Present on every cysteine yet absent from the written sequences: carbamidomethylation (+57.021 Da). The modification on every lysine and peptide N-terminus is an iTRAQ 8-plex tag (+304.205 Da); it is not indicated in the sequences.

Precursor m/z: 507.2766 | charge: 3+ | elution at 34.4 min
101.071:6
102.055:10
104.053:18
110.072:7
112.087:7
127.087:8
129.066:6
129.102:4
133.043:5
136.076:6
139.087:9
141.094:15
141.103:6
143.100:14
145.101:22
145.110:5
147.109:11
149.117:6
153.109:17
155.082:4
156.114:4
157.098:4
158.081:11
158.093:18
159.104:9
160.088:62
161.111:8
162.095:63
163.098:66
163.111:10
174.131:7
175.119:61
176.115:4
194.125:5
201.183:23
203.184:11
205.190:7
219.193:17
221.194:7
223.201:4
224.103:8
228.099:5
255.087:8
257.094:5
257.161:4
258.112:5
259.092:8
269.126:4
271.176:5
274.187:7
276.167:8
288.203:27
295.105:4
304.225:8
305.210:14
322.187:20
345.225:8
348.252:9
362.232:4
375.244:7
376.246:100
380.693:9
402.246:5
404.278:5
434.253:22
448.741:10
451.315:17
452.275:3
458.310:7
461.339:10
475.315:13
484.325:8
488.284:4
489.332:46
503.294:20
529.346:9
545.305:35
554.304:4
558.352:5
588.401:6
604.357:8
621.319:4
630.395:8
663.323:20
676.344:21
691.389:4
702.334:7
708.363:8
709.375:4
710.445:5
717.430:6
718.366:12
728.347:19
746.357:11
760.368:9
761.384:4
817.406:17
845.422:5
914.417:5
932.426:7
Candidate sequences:
* ALVDGPCTQVR | 99%
Formula: C57[13C]7H110N19[15N]O20S
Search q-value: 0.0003
Source protein: Large ribosomal subunit protein eL14 (RPL14, P50914)
Taxon: Homo sapiens
Peak identities:
y1	175.119
y2	274.187
y3	402.246
y4	503.294
y5	663.323
y6	760.368
y6++	380.693
y7	817.406
y8	932.426
b1	376.246
b2	489.332
b3	588.401
y1-NH3	158.093
y2-NH3	257.161
y8-H2O	914.417
a1	348.252
a2	461.339
immonium Q	101.071
immonium R-NH3	112.087
immonium C(cam)	133.043
whole tag	305.210

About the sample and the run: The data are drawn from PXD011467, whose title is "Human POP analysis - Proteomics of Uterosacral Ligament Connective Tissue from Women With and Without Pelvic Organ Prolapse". Sample from Homo sapiens. The peptides result from digestion with trypsin. Which instrument? Q Exactive.